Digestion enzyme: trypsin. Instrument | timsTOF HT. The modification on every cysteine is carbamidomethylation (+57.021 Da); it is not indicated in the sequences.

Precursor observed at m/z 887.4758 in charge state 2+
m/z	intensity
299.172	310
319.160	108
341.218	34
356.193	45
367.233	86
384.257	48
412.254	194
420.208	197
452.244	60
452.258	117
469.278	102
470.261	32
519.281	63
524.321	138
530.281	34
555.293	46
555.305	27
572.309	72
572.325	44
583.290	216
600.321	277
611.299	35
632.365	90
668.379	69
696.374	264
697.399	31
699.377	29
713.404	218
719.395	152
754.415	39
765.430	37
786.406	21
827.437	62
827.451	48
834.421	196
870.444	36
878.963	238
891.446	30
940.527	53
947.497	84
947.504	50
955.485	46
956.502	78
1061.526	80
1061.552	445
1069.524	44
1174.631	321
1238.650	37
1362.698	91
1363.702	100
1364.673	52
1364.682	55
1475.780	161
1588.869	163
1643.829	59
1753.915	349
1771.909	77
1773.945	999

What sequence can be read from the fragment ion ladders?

Precursor m/z 887.4758, charge 2+, neutral mass 1772.937 Da.

The y series is read from the C-terminus and starts from water plus a proton (19.018):
y? 319.160: +300.142 = a gap, perhaps H + Y, or N + W
y? 420.208: +101.048 = T
y? 519.281: +99.073 = V
y? 632.365: +113.084 = L/I
y? 719.395: +87.030 = S
y? 834.421: +115.026 = D
y? 947.504: +113.083 = L/I
y? 1061.552: +114.048 = N
y? 1174.631: +113.079 = L/I
y? 1362.698: +188.067 = a gap, perhaps G + M, or S + T
y? 1475.780: +113.082 = L/I
y? 1588.869: +113.089 = L/I
The last y ion falls 185.08 short of MH+, which corresponds to a gap, perhaps A + N, or G + Q

b series, reading in from the N-terminus, initial value a proton (1.007):
b? 299.172: +298.165 = a stretch that the mass alone does not identify
b? 412.254: +113.082 = L/I
b? 469.278: +57.024 = G
b? 600.321: +131.043 = M
b? 713.404: +113.083 = L/I
b? 827.451: +114.047 = N
b? 940.527: +113.076 = L/I

That gives <gap 185.08>LLGMLNLDSLVT<gap 300.142>; these steps do not settle the rest. Read L as L or I.

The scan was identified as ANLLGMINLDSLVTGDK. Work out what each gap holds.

- AN: calculated 185.080, observed 185.08
- GDK: calculated 300.143, observed 300.142
Calculated mass 1772.934 Da; observed 1772.937 Da.

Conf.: near certain, 99%
Peak identities: 299.17: b3, 319.16: y3, 341.22: internal NLL, 412.25: b4, 420.21: y4, 469.28: b5, 519.28: y5, 572.33: a6, 583.29: b6-NH3, 600.32: b6, 632.37: y6, 696.37: b7-NH3, 713.40: b7, 719.40: y7, 827.45: b8, 834.42: y8, 878.96: p-NH3++, 940.53: b9, 947.50: y9, 1061.55: y10, 1174.63: y11, 1238.65: b12-NH3, 1362.70: y13, 1363.70: y13 isotope, 1475.78: y14, 1588.87: y15, 1773.95: p